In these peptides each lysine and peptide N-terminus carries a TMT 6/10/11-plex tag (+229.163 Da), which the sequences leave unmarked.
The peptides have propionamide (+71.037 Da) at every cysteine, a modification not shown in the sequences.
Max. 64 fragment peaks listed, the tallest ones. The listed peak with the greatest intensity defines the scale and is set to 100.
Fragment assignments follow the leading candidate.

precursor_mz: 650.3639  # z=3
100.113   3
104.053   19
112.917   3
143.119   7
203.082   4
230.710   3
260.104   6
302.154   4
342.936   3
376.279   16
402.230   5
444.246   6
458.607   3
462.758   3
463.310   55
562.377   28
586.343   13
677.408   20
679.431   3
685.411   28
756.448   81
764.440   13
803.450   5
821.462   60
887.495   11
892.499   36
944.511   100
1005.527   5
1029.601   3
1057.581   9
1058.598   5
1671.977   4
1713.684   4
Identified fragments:
y1 +K	376.28
y2 +S	463.31
y3 +V	562.38
y4 +D	677.41
y5 +S	764.44
y6 +G	821.46
y7 +A	892.50
b4	586.34
b5 +V	685.41
b6 +A	756.45
b7 +M	887.50
b8 +G	944.51
y6-H2O	803.45
y6-H2O 2+	402.23
int VAM	302.15
M immonium	104.05
Putative peptide: ADIGVAMGIAGSDVSK
Certainty: 99%
Calculated mass: 1948.0705 Da
Explained intensity: 87%
Backbone bonds with an ion: 12 of 15
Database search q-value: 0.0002
Protein: Sodium/potassium-transporting ATPase subunit alpha-3 (Atp1a3, Q6PIC6)
Taxon: Mus musculus

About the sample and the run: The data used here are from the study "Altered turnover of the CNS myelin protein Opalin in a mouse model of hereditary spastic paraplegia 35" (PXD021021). The sample material stems from Mus musculus. Recorded for this sample: material: brain myelin; mixed conditions: wild type and FA2H knockout at 6, 13 and 17 months. Protease used: trypsin. Measured on LTQ Orbitrap Velos. Processing: isotope clusters collapsed and converted to charge 1; other peaks left as measured.